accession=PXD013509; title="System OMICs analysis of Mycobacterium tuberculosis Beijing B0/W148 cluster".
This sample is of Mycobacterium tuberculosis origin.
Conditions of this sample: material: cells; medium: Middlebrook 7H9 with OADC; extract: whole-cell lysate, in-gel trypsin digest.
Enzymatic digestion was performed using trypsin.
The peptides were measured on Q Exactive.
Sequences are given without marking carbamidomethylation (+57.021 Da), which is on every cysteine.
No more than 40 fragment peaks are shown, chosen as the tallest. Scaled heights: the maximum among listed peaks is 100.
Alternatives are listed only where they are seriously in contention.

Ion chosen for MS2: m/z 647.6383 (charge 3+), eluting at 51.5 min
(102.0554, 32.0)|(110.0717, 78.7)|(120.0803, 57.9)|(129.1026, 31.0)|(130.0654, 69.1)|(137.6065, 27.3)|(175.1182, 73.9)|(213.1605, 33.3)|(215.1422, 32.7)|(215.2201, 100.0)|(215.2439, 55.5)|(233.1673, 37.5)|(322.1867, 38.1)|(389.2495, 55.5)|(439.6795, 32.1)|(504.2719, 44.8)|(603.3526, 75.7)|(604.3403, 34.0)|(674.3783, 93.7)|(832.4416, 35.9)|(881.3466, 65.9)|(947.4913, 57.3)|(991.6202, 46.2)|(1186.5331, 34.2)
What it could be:
1. HPDDWTEIDSAAVDTIR (prob. 99%)
Modified residues: none
Precursor mass error: +1.0 ppm
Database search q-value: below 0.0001
Source protein: Transketolase (tkt, P9WG24)
Organism: Mycobacterium tuberculosis
Residues the ladder does not order: H1-E7, S10-A11, T15-I16
Interpreted peaks:
(102.0554, 32.0) (Imm-E)|(110.0717, 78.7) (Imm-H)|(120.0803, 57.9) (none)|(129.1026, 31.0) (none)|(130.0654, 69.1) (none)|(137.6065, 27.3) (none)|(175.1182, 73.9) (y1)|(213.1605, 33.3) (none)|(215.1422, 32.7) (none)|(215.2201, 100.0) (none)|(215.2439, 55.5) (none)|(233.1673, 37.5) (none)|(322.1867, 38.1) (none)|(389.2495, 55.5) (y3)|(439.6795, 32.1) (none)|(504.2719, 44.8) (y4)|(603.3526, 75.7) (y5)|(604.3403, 34.0) (none)|(674.3783, 93.7) (y6)|(832.4416, 35.9) (y8)|(881.3466, 65.9) (b7)|(947.4913, 57.3) (y9)|(991.6202, 46.2) (none)|(1186.5331, 34.2) (none)